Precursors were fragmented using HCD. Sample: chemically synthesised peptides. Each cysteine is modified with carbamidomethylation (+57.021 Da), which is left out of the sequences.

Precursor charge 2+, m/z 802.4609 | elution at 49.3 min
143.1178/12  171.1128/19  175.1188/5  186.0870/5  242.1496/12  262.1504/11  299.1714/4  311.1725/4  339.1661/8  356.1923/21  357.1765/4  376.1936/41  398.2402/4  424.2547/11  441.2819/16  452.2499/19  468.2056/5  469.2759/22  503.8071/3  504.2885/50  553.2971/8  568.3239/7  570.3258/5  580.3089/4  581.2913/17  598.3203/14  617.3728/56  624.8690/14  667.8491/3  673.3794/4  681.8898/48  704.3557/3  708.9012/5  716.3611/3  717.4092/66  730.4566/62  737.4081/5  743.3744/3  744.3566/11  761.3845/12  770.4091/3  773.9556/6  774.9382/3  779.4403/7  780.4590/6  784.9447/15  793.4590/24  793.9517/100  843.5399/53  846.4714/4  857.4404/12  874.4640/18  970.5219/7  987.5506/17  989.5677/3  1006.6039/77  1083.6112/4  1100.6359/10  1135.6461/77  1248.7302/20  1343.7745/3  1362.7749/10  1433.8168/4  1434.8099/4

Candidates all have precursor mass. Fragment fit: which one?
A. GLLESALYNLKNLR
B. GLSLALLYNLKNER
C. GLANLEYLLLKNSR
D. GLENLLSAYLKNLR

Which one? C, GLANLEYLLLKNSR. Matching the b and y ions to the spectrum gives 5 for A, 5 for B, 27 for C and 5 for D.

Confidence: very high, 99%
Ion assignments:
  793.9517 p-NH3++
  1135.6461 y9
  1006.6039 y8
  717.4092 y12++
  730.4566 y6
  617.3728 y5
  843.5399 y7
  504.2885 y4
  681.8898 y11++
  376.1936 y3
  793.4590 p-H2O++
  469.2759 b5
  356.1923 b4
  1248.7302 y10
  171.1128 b2
  452.2499 b5-NH3
  874.4640 b8
  581.2913 b6-NH3
  987.5506 b9
  441.2819 a5
  624.8690 y10++
  598.3203 b6
  761.3845 b7
  242.1496 b3
  143.1178 a2
  857.4404 b8-NH3
  744.3566 b7-NH3
  262.1504 y2
  1362.7749 y11
  1100.6359 b10
  339.1661 b4-NH3
  970.5219 b9-NH3
  568.3239 y9++
  773.9556 y13++
  175.1188 y1
  570.3258 a6
  708.9012 y12-NH3++
  186.0870 internal AN
  1434.8099 y12 13C
  1083.6112 b10-NH3
  673.3794 y11-NH3++
  357.1765 internal NLE
  1433.8168 y12
  580.3089 b6-H2O
  846.4714 a8
  299.1714 internal LAN
  503.8071 y8++
  743.3744 b7-H2O